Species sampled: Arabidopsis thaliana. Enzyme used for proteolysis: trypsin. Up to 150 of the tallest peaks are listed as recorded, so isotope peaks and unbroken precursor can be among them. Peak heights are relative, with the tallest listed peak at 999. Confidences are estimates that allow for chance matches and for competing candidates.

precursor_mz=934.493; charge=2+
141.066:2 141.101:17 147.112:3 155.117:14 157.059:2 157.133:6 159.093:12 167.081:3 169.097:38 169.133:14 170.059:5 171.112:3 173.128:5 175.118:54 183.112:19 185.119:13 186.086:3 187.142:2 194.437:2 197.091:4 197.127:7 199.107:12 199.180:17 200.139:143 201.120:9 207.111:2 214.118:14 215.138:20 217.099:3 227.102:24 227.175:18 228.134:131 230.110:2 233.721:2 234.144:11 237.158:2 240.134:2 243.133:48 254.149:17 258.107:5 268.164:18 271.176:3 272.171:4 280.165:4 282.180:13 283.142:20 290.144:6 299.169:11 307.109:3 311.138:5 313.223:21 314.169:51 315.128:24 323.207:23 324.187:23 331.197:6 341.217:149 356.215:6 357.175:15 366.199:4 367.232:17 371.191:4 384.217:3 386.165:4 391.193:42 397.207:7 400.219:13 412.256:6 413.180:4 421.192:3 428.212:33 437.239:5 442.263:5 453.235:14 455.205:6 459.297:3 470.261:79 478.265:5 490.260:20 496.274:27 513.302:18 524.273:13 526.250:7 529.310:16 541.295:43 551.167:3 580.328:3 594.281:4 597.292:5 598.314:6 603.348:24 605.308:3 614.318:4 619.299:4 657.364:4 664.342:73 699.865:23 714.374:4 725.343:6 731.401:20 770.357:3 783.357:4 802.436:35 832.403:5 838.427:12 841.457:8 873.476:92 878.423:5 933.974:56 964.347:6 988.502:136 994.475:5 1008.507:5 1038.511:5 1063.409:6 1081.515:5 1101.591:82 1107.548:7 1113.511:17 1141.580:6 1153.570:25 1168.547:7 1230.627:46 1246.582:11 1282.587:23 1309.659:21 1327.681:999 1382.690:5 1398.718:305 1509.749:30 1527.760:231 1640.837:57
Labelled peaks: 175.118 = y1 +R; 290.144 = y2 +D; 391.193 = y3 +T; 490.260 = y4 +V; 603.348 = y5 +L; 731.401 = y6 +Q; 802.436 = y7 +A; 873.476 = y8 +A; 437.239 = y8²⁺; 988.502 = y9 +D; 1101.591 = y10 +I; 1230.627 = y11 +E; 1327.681 = y12 +P; 664.342 = y12²⁺; 1398.718 = y13 +A; 699.865 = y13²⁺; 1527.760 = y14 +E; 1640.837 = y15 +L; 228.134 = b2 +NL; 341.217 = b3 +L; 470.261 = b4 +E; 541.295 = b5 +A; 714.374 = y6-NH3; 1309.659 = y12-H2O; 1509.749 = y14-H2O; 323.207 = b3-H2O; 324.187 = b3-NH3; 453.235 = b4-NH3; 524.273 = b5-NH3; 200.139 = a2; 313.223 = a3; 442.263 = a4; 513.302 = a5; 141.101 = int AP-CO; 169.097 = int AP; 199.107 = int PE-CO; 199.180 = int LL-CO; 215.138 = int LE-CO; 227.102 = int PE; 227.175 = int LL; 243.133 = int LE; 258.107 = int DAA; 314.169 = int LEA; 356.215 = int LLE; 371.191 = int IDAA; 386.165 = int DAAQ; 412.256 = int AQLV; 526.250 = int PEIDA
Candidate: NLLEAPEIDAAQLVTDR, 99%
PTMs: none
Chemical formula: C80H134N22O29
Intensity explained: 82%
Cleavages seen: 15 of 16
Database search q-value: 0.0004
Precursor neutral mass: 1866.971 Da
Stretches of unproven order: N1-L2